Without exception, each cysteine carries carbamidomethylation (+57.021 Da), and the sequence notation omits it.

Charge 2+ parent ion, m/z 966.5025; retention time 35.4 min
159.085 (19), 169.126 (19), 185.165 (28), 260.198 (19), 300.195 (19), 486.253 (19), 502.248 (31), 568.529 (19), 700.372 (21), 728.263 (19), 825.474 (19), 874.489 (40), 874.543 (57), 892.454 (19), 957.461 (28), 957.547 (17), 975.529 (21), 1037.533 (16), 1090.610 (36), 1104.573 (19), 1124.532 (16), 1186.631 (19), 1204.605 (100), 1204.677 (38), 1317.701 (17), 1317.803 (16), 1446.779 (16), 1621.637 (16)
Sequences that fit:
#1 VLSADEINDTPFQELLK (90%)
Calculated mass: 1930.9888 Da
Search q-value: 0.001
From protein: Cystatin domain protein (X801_00854, A0A1S8X922)
Position in protein: 310-326
Measured neutral mass: 1930.990 Da
Ions assigned:
a2: 185.165
y2: 260.198
b3: 300.195
b5: 486.253
y7: 874.489
b9: 957.461
y8-18: 957.547
y10-18: 1186.631
y10: 1204.605
y11: 1317.701

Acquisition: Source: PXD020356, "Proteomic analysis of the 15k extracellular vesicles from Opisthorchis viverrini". Sampled organism(s): Opisthorchis viverrini. Sample conditions: material: extracellular vesicles pelleting at 15,000 g (microvesicles); extract: EV cargo (luminal) proteins. Proteins were proteolysed with trypsin. Which instrument? TripleTOF 6600.